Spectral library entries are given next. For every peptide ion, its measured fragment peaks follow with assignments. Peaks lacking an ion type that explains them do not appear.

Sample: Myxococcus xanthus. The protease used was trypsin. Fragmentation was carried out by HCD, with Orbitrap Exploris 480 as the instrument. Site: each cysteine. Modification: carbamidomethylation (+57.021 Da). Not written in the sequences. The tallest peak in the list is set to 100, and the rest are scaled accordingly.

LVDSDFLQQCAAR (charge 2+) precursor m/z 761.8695
261.161 3 int FL
263.103 2 int DF
300.084 5 int DSD-H2O
317.193 7 y3
318.093 10 int DSD
328.187 16 b3
350.136 4 int SDF
376.189 2 int DFL
397.208 2 b4-H2O
415.216 4 b4
417.161 3 int VDSD
423.714 1 y7^2
431.175 2 int QCAA
463.218 3 int SDFL
465.161 6 int DSDF
477.224 21 y4
497.253 1 y8^2
512.235 5 b5-H2O
530.247 8 b5
588.255 2 y5-NH3
605.283 35 y5
649.316 5 a6
659.305 4 b6-H2O
677.316 8 b6
705.335 2 y12^2
716.315 8 y6-NH3
733.341 62 y6
752.870 2 prec-H2O^2
753.364 3 prec-NH3^2
790.404 3 b7
829.408 4 y7-NH3
846.426 46 y7
918.464 2 b8
976.462 3 y8-NH3
993.494 38 y8
1046.524 2 b9
1108.522 22 y9
1178.537 2 y10-NH3
1195.554 30 y10
1293.559 8 y11-NH3
1310.581 100 y11
1409.651 5 y12
P(correct): 99%

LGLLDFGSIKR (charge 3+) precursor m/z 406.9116
252.166 3 y4^2
271.674 2 y5-H2O^2
280.677 9 y5^2
284.197 13 b3
286.187 3 y2-NH3
303.211 7 y2
320.121 4 int DFG
342.200 8 int LLD
345.207 4 y6-H2O^2
354.213 49 y6^2
399.220 8 int GLLD
402.720 5 y7-H2O^2
411.727 48 y7^2
416.295 8 y3
459.259 4 y8-H2O^2
459.760 5 y8-NH3^2
468.270 65 y8^2
503.329 17 y4
524.813 9 y9^2
542.339 3 y5-H2O
543.320 4 y5-NH3
553.321 43 y10^2
560.351 67 y5
690.393 3 y6-NH3
707.419 62 y6
804.431 4 y7-H2O
805.420 5 y7-NH3
822.446 100 y7
935.526 33 y8
P(correct): 99%

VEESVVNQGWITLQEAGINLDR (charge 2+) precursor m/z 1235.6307
259.092 7 int EE
268.166 5 int SVV-H2O
286.176 3 int SVV
290.146 10 y2
298.140 9 int ESV-H2O
300.130 3 int NQG
316.151 5 int ESV
328.116 4 int EES-H2O
342.177 6 int VNQ
346.126 5 int EES
358.161 15 b3
403.231 7 y3
415.220 6 int ESVV
427.182 27 b4-H2O
445.193 20 b4
486.213 5 int NQGW
516.266 13 a5
517.273 43 y4
526.251 31 b5-H2O
544.262 28 b5
625.323 7 b6-H2O
630.361 7 y5
643.327 12 b6
687.380 38 y6
739.368 4 b7-H2O
740.353 6 b7-NH3
757.379 5 b7
758.414 37 y7
867.428 3 b8-H2O
868.409 8 b8-NH3
885.433 18 b8
887.459 32 y8
925.435 6 b9-NH3
998.490 8 y9-NH3
1015.517 44 y9
1111.512 8 b10-NH3
1128.592 37 y10
1224.593 7 b11-NH3
1229.650 100 y11
1241.628 8 b11
1342.732 64 y12
1437.740 4 b13-H2O
1528.814 22 y13
1567.810 3 y14-H2O
1585.834 77 y14
1713.906 25 y15
1810.914 7 y16-NH3
1827.943 63 y16
1927.002 32 y17
P(correct): 99%